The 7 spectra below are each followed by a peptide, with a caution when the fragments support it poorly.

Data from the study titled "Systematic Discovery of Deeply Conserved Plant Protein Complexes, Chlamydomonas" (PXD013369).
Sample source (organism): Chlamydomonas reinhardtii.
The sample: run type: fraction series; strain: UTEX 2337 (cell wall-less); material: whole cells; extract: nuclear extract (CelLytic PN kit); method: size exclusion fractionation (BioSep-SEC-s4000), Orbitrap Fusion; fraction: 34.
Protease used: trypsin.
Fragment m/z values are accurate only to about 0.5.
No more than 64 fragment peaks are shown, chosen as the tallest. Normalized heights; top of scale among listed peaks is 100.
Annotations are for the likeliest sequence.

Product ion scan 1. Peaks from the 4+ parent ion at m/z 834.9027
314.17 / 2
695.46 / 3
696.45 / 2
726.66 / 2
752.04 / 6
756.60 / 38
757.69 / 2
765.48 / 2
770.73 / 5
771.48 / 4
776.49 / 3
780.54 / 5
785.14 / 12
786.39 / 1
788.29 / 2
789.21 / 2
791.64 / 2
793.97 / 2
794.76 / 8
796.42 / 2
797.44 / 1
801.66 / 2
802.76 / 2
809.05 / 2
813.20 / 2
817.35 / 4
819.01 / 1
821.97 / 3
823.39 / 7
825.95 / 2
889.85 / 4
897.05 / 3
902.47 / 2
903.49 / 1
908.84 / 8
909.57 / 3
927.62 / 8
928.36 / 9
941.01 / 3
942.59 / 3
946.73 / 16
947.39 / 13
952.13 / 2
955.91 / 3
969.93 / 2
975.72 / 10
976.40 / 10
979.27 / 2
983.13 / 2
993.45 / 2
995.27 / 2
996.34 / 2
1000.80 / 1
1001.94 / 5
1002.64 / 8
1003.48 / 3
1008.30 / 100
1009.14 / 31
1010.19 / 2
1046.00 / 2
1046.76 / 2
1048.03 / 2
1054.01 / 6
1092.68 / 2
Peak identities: y6+ at 695.46; y30+++ at 927.62; y31+++ +G at 946.73; y32+++ +S at 975.72; b4+ at 314.17; y33+++ or b13-NH3+ at 1008.30; y6+ M+1 at 696.45
Putative IDs:
1. AGANPSGGGGANNPGRGPSASAATTSNTSATPTPKPR picked at isotope +2 80%
2. AGANPSGGGGANNPGRGPSASAATTSN(deam)TSATPTPKPR picked at isotope +1 5%
3. AGANPSGGGGAN(deam)NPGRGPSASAATTSNTSATPTPKPR picked at isotope +1 5%
4. AGANPSGGGGANN(deam)PGRGPSASAATTSNTSATPTPKPR picked at isotope +1 5%

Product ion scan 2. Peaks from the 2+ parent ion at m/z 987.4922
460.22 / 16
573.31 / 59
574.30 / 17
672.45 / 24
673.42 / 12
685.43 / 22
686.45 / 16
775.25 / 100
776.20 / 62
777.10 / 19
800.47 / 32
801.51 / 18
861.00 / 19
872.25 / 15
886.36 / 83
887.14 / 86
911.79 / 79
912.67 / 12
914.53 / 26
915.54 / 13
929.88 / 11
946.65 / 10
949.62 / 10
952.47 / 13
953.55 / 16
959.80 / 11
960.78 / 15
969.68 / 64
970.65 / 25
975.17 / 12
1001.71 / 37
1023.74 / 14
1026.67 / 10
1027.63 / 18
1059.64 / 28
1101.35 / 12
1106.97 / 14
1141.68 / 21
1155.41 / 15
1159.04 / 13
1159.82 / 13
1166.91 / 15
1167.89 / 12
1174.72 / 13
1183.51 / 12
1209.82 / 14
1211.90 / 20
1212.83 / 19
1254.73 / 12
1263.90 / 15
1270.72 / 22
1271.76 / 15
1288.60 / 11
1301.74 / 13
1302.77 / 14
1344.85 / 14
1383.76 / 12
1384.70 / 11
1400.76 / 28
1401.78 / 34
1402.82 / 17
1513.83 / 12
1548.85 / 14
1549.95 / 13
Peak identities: y4+ at 460.22; y5+ +L at 573.31; y6+ +V at 672.45; y8+ +GA at 800.47; y9+ +N at 914.53; y10+ +L at 1027.63; y11+ +N at 1141.68; y12+ +E at 1270.72; y13+ +M at 1401.78; b11+ at 1059.64; b14+ +NGA at 1301.74; b15+ +V at 1400.76; b16+ +L at 1513.83; b8-H2O+ at 685.43; b15-NH3+ or y13-H2O+ at 1383.76; y5+ M+1 at 574.30; y6+ M+1 at 673.42; y8+ M+1 at 801.51; y9+ M+1 at 915.54; y12+ M+1 at 1271.76; y13+ M+1 at 1402.82
Putative IDs:
1. ASSAALAMENLNGAVLNNGR picked at isotope +1 90%
Modified residues: none; Elemental formula: C80H137N27O29S; Calculated monoisotopic mass: 1971.9796 Da; Order taken from the database: A1-A7, G13-A14, N17-R20

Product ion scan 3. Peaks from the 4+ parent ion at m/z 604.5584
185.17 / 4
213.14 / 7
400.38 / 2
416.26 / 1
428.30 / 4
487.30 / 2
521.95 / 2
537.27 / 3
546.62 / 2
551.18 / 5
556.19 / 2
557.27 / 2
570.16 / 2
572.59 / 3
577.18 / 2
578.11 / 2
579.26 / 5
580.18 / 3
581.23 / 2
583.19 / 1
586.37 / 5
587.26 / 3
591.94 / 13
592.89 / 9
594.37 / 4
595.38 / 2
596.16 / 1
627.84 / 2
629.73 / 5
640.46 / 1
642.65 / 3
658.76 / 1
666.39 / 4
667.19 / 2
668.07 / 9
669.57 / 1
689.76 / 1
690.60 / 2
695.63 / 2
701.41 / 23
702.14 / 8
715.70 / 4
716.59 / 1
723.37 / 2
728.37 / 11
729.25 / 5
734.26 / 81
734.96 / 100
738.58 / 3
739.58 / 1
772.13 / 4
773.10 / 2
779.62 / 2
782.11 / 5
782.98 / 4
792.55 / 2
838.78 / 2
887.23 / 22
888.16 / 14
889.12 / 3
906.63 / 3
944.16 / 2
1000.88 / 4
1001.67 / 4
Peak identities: -
Putative IDs: none found

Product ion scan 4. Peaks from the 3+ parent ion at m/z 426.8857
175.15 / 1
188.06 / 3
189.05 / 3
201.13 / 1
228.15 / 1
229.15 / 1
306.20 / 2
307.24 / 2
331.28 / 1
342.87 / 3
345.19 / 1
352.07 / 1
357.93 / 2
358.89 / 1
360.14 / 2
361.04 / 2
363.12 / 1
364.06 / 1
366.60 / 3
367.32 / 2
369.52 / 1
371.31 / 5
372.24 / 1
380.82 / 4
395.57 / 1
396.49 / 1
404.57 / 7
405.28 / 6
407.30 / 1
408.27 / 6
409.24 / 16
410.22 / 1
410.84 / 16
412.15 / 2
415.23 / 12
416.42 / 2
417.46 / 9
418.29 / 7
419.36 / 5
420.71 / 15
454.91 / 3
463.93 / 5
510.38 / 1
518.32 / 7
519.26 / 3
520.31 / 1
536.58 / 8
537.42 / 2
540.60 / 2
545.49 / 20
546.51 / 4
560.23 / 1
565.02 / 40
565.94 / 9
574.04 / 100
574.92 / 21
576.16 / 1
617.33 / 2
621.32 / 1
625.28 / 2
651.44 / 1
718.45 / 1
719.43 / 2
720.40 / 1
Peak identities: y4+ at 518.32; y8++ at 463.93; y9++ +Y at 545.49; y10++ +G at 574.04; b7++ at 380.82; y10-H2O++ at 565.02; prec-H2O+++ at 420.71
Putative IDs:
1. MGYAHTVVIMR picked at isotope +1 99%
Modified residues: none; Elemental formula: C56H92N16O14S2; Calculated monoisotopic mass: 1276.6420 Da; Order taken from the database: A4-V7, V8-R11

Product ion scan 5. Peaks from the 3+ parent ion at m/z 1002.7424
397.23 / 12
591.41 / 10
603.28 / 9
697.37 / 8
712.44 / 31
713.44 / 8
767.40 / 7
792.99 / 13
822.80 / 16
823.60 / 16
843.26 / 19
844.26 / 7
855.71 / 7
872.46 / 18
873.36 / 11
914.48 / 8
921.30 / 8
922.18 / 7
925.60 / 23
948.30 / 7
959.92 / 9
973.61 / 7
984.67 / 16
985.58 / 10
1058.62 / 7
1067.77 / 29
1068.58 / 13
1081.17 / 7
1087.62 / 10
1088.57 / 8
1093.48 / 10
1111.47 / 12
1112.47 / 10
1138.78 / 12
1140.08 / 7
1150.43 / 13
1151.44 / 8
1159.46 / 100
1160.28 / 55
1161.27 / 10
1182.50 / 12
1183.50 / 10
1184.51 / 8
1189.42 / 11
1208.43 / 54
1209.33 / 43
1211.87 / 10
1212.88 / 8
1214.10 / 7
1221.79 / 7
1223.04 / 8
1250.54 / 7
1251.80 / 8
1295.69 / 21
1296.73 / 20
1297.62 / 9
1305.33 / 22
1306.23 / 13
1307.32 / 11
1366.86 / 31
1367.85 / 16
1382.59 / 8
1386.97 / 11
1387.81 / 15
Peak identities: y3+ +YSK at 397.23; y6+ +PAF at 712.44; y7+ +C(cam) at 872.46; y8+ +T at 973.61; y9+ +N at 1087.62; y16++ at 948.30; b10+ at 1111.47; b11+ +A at 1182.50; b12+ +L at 1295.69; b13+ +S at 1382.59; b17++ at 959.92; b19++ +NT at 1067.77; b23++ at 1305.33; b10-H2O+ at 1093.48; b19-H2O++ at 1058.62; y6+ M+1 at 713.44; y7+ M+1 at 873.36; y9+ M+1 at 1088.57; b10+ M+1 at 1112.47; b11+ M+1 at 1183.50; b12+ M+1 at 1296.73
Putative IDs:
1. TLC(cam)GGDTC(cam)M(ox)VALSDEEYNTC(cam)PAFYSK picked at isotope +1 80%
2. TLC(cam)GGDTC(cam)M(ox)VALSDEEYN(deam)TC(cam)PAFYSK 5%

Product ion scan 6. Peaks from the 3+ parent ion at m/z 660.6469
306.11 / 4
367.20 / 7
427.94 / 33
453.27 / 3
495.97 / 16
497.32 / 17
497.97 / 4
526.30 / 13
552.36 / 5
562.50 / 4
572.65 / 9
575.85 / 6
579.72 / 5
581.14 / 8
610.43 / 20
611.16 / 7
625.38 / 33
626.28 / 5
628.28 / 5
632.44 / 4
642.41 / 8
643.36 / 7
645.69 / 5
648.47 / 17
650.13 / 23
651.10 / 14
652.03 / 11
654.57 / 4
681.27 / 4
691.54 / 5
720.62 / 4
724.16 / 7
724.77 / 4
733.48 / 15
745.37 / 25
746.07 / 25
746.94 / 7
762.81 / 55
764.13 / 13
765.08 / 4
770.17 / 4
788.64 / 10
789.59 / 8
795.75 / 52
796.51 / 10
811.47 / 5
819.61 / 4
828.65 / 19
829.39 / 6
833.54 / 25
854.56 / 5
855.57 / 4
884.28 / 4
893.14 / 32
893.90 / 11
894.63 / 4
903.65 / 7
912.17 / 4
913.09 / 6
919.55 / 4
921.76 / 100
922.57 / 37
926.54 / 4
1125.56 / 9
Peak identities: y6+ at 854.56; y6++ at 427.94; y11++ at 720.62; y12++ +S at 764.13; y13++ +E at 828.65; y14++ +E at 893.14; y15++ +G at 921.76; b4+ at 453.27; b10+ at 1125.56; b3-H2O+ at 306.11; y6+ M+1 at 855.57
Putative IDs:
1. HGEESTQQLDFQTFRR picked at isotope +1 90%
Modified residues: none; Elemental formula: C84H127N27O29; Calculated monoisotopic mass: 1977.9293 Da; Order taken from the database: T6-D10, F11-R16

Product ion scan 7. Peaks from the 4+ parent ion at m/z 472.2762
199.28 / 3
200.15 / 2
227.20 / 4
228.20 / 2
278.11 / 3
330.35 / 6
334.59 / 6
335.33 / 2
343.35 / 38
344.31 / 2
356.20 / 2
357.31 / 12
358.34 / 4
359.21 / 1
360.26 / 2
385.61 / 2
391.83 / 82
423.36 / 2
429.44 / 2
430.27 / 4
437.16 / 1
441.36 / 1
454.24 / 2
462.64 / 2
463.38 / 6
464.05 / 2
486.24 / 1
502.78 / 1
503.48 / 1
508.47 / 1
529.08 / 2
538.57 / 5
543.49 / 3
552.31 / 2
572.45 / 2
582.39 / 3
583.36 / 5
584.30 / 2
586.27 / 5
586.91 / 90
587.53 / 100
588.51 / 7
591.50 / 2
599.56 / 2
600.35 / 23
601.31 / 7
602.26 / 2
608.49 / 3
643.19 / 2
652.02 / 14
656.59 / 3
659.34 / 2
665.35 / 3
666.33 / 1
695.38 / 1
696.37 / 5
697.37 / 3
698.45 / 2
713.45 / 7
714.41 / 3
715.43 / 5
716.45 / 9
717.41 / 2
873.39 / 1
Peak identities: y10++ at 538.57; y11++ +P at 586.91; y11+++ at 391.83; b4+ at 357.31; b6+ +EN at 600.35; b7+ +I at 713.45; b6-H2O+ at 582.39; b6-NH3+ at 583.36; b7-NH3+ at 696.37; b4+ M+1 at 358.34; b6-NH3+ M+1 at 584.30; b6+ M+1 at 601.31; b7-NH3+ M+1 at 697.37; b7+ M+1 at 714.41
Putative IDs:
1. IGSVENIPAFIAGVKNKK picked at isotope +1 99%
Modified residues: none; Elemental formula: C86H145N23O24; Calculated monoisotopic mass: 1884.0833 Da; Order taken from the database: I1-V4, E5-N6, A9-K18